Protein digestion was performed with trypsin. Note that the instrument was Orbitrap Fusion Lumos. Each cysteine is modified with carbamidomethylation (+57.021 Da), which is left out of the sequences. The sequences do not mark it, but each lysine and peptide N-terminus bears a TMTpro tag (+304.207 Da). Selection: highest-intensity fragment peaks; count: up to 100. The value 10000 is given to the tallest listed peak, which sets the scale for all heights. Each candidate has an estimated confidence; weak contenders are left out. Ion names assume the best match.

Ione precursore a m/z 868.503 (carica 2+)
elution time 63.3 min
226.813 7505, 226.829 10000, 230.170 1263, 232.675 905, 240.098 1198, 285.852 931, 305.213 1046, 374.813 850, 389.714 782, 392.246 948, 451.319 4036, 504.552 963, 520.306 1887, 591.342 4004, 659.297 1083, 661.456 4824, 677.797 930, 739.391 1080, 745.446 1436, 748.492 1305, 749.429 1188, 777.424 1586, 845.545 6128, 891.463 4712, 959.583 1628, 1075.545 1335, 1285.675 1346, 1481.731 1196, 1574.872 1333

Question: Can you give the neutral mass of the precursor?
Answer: Neutral mass = 2 × (m/z − 1.00728) = 1734.991 Da.

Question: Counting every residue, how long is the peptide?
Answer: The peptide has 10 residues.

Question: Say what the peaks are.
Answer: 305.213 = cleaved tag | 392.246 = b1 | 451.319 = y1 | 520.306 = b2 | 591.342 = b3 | 661.456 = y3 | 748.492 = y4 | 749.429 = a4 | 777.424 = b4 | 845.545 = y5 | 891.463 = b5 | 959.583 = y6 | 1075.545 = b7 | 1285.675 = b9

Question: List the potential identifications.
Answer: SQAWNPSPLK
Assignment confidence: 0.99
Runners-up: nothing close

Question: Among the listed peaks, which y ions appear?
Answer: y1, y3, y4, y5 and y6.